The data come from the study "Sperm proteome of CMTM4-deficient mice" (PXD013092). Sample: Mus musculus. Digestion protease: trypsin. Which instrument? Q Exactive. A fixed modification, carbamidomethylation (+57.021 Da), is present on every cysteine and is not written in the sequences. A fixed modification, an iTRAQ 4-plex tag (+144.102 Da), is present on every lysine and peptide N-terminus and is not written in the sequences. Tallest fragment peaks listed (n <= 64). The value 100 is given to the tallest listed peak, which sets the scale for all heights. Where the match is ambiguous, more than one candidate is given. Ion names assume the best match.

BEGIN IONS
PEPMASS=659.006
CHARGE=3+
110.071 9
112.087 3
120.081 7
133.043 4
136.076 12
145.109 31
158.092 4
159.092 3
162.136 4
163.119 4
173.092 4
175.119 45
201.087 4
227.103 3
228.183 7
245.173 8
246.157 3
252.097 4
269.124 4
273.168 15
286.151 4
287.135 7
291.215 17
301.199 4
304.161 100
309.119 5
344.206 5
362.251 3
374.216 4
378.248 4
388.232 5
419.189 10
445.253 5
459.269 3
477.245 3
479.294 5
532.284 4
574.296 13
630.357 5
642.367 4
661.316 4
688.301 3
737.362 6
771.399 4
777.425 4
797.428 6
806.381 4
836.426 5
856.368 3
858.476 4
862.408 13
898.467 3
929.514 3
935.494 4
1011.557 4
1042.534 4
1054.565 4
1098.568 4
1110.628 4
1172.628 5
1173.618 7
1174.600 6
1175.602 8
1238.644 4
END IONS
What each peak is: 175.119 y1, 304.161 y2, 419.189 y3, 661.316 y5, 1238.644 y9, 273.168 b1, 374.216 b2, 445.253 b3, 574.296 b4, 737.362 b5, 836.426 b12^2, 158.092 y1-NH3, 286.151 y2-H2O, 287.135 y2-NH3, 532.284 y7-NH3^2, 806.381 b6-H2O, 245.173 a1, 173.092 internal TA, 201.087 internal AE, 630.357 internal KLEN[Deamidated], 112.087 immonium R-NH3, 120.081 immonium F, 136.076 immonium Y, 145.109 cleaved tag
Match: QTAEYSAFKLEN[Deamidated]ER [0.99]
Elemental formula: C81[13C]6H135N21[15N]2O29
Matched intensity: 61%
Bonds covered: 9 of 13
Protein match: Outer dense fiber protein 2 (Odf2, A3KGV1)
Protein positions: 497-510
Protein's organism: Mus musculus
Order not fixed by the main ion series: S6-K9, L10-E11